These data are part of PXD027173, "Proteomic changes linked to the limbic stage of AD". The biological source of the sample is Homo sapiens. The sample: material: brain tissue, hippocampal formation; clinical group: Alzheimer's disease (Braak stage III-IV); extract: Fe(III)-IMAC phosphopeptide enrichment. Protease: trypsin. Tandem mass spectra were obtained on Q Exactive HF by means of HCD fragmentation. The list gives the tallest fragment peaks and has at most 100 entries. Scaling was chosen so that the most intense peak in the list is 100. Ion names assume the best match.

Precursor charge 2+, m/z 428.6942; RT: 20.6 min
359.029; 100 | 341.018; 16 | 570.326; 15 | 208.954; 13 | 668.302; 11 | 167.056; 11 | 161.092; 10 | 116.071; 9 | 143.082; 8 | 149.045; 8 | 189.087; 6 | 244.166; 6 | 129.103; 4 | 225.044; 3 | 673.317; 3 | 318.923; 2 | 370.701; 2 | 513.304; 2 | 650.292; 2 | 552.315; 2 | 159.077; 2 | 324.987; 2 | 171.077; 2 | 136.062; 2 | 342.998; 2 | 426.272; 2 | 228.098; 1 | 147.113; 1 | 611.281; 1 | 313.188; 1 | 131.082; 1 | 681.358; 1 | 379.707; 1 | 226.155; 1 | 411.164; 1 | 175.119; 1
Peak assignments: y1 at 147.113; y2 at 244.166; y3 at 411.164; y5 at 611.281; y6 at 668.302; b2 at 189.087; y1-H2O at 129.103; y2-H2O at 226.155; y3-H3PO4 at 313.188; y4-H3PO4 at 426.272; y5-H3PO4 at 513.304; y6-H3PO4 at 570.326; y6-H2O at 650.292; b2-H2O at 171.077; b3-H2O at 228.098; a2 at 161.092; parent-H3PO4 2+ at 379.707
Best match: STGSLS(ph)PK
Estimated confidence: 99%
Competing matches: none in contention
Mods: phosphorylation on S6; Chemical formula: C32H58N9O16P; Precursor mass error: -0.1 ppm; Explained intensity: 27%; Bond coverage: 5 of 7; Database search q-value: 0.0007; Species: Homo sapiens; Neutral mass: 855.374 Da; Peptide ends: one end was not made by the enzyme